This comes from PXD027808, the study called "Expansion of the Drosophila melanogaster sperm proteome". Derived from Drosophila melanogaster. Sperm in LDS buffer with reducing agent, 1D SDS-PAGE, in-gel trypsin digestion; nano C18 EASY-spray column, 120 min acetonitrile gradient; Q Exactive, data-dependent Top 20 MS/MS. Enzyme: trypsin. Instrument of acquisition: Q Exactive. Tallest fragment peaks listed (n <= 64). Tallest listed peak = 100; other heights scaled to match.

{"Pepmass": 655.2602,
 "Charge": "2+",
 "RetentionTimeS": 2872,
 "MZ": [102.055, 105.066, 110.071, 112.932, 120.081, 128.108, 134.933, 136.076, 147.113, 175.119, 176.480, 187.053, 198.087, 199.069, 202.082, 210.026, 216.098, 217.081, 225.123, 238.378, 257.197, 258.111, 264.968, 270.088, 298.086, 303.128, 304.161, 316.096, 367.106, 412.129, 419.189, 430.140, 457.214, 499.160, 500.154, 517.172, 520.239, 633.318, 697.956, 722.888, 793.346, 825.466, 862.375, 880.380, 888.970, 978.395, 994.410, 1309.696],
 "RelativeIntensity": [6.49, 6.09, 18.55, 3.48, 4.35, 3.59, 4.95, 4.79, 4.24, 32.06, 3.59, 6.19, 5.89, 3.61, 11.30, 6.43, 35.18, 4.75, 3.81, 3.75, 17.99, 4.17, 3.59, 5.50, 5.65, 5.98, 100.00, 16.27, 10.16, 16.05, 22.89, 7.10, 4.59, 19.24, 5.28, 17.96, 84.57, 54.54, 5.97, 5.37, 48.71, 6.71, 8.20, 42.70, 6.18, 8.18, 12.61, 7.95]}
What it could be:
#1 C(pyrocam)ATNSC(cam)ITDER - 0.70
Precursor neutral mass: 1308.506 Da
Annotated peaks: {"imm(E)": 102.06, "y1": 175.12, "a2": 187.05, "int(TN-H2O)": 198.09, "int(TD-H2O)": 199.07, "int(NS)": 202.08, "int(TN)": 216.10, "int(TD)": 217.08, "b3-H2O": 298.09, "int(TNS)": 303.13, "y2": 304.16, "b3": 316.10, "b4-H2O": 412.13, "y3": 419.19, "b4": 430.14, "b5-H2O": 499.16, "b5-NH3": 500.15, "b5": 517.17, "y4": 520.24, "y5": 633.32, "y6": 793.35, "y7-H2O": 862.38, "y7": 880.38, "y8": 994.41}